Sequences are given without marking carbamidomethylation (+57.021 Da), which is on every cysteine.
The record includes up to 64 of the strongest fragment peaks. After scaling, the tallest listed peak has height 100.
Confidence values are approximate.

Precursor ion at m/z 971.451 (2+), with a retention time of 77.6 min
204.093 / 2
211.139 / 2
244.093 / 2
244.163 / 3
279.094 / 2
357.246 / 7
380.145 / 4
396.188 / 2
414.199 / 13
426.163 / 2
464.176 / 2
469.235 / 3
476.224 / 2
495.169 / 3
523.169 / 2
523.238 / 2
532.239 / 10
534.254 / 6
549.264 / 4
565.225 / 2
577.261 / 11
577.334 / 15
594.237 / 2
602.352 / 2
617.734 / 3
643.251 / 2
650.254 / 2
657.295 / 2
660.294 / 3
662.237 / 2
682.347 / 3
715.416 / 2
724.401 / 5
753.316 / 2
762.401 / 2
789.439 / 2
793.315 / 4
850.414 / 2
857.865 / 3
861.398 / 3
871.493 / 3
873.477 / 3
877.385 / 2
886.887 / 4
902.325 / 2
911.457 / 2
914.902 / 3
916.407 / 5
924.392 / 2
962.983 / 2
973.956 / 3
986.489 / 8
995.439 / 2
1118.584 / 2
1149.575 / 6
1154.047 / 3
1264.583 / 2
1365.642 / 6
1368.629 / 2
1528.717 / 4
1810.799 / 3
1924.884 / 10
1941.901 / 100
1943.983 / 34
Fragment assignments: {"244.163": "y2 +PK", "357.246": "y3 +I", "577.334": "y5 +GY", "724.401": "y6 +F", "986.489": "y8 +DF", "1149.575": "y9 +Y", "1264.583": "y10 +D", "1365.642": "y11 +T", "1528.717": "y12 +Y", "914.902": "y15²⁺ +GQD", "414.199": "b4", "577.261": "b5 +Y", "877.385": "y14-H2O²⁺", "1810.799": "y15-H2O", "396.188": "b4-H2O", "660.294": "b6-H2O", "549.264": "a5", "380.145": "int(DYT)", "426.163": "int(YDF)", "464.176": "int(GQDY)", "495.169": "int(DYTD)"}
Sequence: IGQDYTDYDFFGYIPK (99%)
Molecular formula: C93H124N18O28 | Calculated mass: 1940.8832 Da | Intensity explained: 30% | Cleavages seen: 10 of 15 | From protein: TonB-linked outer membrane protein, SusC/RagA family (SAMN05444388_109154, A0A1M5S7W4) | Residues: 507-522 | Stretches of unproven order: G2-D4, D9-F10, G12-Y13, P15-K16

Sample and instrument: The sample was prepared from Flavobacterium johnsoniae. Sample conditions: medium: CYE medium. Digestion protease: trypsin. Analysis was carried out on timsTOF Pro.